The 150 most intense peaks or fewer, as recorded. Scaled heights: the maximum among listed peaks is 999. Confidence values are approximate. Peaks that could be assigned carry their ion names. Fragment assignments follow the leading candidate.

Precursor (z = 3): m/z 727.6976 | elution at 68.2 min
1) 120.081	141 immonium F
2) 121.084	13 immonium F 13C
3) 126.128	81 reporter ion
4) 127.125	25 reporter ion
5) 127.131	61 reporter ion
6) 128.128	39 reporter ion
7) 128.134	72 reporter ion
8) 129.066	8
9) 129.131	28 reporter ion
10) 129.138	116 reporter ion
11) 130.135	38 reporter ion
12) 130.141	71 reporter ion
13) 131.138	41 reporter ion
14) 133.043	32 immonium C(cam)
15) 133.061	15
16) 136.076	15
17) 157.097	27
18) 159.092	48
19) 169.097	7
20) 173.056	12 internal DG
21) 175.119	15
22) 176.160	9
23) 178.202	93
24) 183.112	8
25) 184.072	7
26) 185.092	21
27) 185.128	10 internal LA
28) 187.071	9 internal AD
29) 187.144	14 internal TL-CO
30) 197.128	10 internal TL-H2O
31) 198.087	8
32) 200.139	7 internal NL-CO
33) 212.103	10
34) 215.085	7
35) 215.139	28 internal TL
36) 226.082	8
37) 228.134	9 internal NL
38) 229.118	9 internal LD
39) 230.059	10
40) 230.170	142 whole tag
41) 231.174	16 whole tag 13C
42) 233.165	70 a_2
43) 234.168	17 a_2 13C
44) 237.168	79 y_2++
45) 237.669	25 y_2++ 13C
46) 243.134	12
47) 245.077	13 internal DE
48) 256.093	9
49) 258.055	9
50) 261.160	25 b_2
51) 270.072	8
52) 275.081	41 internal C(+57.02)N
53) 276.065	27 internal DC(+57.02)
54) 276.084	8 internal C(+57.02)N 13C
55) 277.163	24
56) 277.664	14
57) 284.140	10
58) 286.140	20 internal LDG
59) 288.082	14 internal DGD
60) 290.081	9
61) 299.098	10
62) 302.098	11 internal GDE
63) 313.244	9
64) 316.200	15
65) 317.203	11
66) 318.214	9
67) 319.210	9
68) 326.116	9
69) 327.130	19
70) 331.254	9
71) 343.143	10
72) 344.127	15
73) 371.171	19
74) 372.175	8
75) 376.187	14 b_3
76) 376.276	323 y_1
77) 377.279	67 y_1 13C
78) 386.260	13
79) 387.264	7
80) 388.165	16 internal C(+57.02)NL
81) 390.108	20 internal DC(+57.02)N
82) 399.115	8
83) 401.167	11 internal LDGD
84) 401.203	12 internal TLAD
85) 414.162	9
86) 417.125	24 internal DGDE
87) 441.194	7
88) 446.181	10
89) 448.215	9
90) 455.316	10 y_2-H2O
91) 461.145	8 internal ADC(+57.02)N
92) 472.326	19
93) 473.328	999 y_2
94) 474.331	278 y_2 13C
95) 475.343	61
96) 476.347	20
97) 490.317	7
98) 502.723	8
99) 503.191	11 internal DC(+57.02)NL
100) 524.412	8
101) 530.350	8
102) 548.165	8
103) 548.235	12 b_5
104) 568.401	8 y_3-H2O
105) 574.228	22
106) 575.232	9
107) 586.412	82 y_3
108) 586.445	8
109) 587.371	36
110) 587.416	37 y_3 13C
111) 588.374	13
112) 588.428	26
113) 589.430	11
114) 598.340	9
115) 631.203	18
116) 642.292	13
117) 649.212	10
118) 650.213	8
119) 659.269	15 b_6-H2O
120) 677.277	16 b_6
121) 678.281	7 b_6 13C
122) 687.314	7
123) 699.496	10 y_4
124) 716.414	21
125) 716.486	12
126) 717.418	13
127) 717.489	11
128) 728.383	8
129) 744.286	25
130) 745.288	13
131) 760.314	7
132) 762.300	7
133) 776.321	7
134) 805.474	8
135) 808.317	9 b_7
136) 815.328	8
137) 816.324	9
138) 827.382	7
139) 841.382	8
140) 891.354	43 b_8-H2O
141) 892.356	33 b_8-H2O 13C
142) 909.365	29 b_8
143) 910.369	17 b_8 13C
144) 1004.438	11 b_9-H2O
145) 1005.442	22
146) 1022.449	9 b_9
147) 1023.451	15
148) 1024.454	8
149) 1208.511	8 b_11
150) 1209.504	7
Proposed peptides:
1. FLDGDEMTLADC(+57.02)NLLPK(+229.16) | secure
Molecular formula: C92[13C]4H154N21[15N]O31S2; Theoretical neutral mass: 2180.0696 Da; Mass error: +0.6 ppm; Cleavages seen: 12 of 16; From protein: Chloride intracellular channel protein 4 (Clic4, Q9QYB1); Measured neutral mass: 2180.071 Da; Order not fixed by the main ion series: F1-L2, G4-D5, A10-D11, C12-N13

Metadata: Species: Mus musculus. Conditions of this sample: run type: fraction series; material: liver; genotype: Hlcs floxed; time: 24 h fasted; tmt mix: eGFP-injected control and iCre-injected Hlcs liver knockout; fraction: 14. The digest was prepared with trypsin. How were the spectra acquired? On Orbitrap Fusion Lumos, using HCD.